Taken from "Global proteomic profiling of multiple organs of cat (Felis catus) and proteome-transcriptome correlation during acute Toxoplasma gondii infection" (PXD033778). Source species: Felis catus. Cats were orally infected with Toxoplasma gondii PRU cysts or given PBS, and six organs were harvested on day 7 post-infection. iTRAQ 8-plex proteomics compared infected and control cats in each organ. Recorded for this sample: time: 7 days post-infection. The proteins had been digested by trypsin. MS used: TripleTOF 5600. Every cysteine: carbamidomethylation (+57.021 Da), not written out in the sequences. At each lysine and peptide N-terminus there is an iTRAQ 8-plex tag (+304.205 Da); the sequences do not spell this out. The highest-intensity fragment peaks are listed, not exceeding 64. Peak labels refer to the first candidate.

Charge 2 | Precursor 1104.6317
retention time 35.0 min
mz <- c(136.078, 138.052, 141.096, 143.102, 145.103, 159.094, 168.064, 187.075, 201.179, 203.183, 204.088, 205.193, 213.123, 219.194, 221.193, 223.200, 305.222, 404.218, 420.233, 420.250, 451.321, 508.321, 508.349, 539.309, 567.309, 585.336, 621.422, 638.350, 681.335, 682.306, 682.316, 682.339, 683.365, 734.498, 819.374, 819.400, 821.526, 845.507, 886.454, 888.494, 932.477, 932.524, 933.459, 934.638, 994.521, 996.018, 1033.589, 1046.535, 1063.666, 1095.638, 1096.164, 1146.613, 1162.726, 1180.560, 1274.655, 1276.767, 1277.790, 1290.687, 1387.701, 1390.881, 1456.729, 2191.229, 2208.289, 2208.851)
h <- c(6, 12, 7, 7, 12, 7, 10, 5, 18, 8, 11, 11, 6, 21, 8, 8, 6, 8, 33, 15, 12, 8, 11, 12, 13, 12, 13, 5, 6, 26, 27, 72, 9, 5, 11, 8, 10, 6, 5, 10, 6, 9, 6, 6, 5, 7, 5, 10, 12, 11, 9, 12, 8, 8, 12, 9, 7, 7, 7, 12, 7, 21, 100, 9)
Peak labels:
420.23: b1
451.32: y1
508.35: y2
539.31: a2
567.31: b2
621.42: y3
682.34: b3
734.50: y4
819.40: b4
821.53: y5
932.48: b5
934.64: y6
1046.54: b6
1063.67: y7
1095.64: precursor-H2O(2+)
1162.73: y8
1274.66: b8
1276.77: y9
1387.70: b9
1456.73: b10-H2O
Plausible peptides:
1. DFN[Deamidated]HINVELSLLGK: 0.99
Modified residues: deamidation on N3
Chemical formula: C86[13C]14H162N24[15N]2O29
Calculated mass: 2207.2411 Da
Share of listed intensity explained: 34%
Bond coverage: 13 of 13
Protein: Large ribosomal subunit protein uL6 (RPL9, A0ABI7YIG8)
Order taken from the database: none